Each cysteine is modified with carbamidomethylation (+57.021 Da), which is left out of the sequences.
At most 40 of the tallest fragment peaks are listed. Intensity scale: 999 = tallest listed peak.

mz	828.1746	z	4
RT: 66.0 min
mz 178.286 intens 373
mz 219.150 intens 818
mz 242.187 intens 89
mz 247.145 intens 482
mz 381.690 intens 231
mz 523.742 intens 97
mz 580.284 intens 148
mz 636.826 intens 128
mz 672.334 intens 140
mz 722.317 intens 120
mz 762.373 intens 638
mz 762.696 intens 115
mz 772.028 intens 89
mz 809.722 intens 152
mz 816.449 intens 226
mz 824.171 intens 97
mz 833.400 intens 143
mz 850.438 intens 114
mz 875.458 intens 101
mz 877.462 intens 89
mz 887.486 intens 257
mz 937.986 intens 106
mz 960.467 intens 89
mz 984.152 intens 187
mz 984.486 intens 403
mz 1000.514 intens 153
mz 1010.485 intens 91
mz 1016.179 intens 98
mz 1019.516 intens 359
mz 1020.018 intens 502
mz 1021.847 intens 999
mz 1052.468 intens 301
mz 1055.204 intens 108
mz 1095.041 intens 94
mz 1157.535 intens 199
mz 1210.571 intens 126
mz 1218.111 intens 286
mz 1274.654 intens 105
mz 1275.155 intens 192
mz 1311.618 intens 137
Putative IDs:
  FVLSNGHGSM(+15.99)LIYSLLHLTGYDLPM(+15.99)EELK (90%)
Mass error: +7.0 ppm
Intensity explained: 67%
Bonds covered: 10 of 28
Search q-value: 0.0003
From protein: Transketolase 1 (tktA, P27302)
Position in protein: 60-88
Protein's organism: Escherichia coli
Assignments: [(219.150, "a2"), (242.187, "y2-H2O"), (247.145, "b2"), (381.690, "y6(2+)"), (523.742, "b10(2+)"), (580.284, "b11(2+)"), (636.826, "b12(2+)"), (762.373, "y6"), (875.458, "y7"), (937.986, "y16(2+)"), (984.152, "y26(3+)"), (984.486, "y26(3+)+i"), (1019.516, "y17(2+)"), (1020.018, "y17(2+)+i"), (1021.847, "y27(3+)"), (1210.571, "y10"), (1218.111, "b22(2+)"), (1274.654, "b23(2+)"), (1275.155, "b23(2+)+i"), (1311.618, "y11")]

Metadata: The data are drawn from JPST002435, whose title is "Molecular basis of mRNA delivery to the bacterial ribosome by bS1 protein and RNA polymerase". This sample is of Escherichia coli origin. Sample conditions: fraction: peptide SEC fraction 5. Proteins were cut into peptides with trypsin. For these measurements the instrument was Orbitrap Fusion Lumos and fragmentation was done by HCD.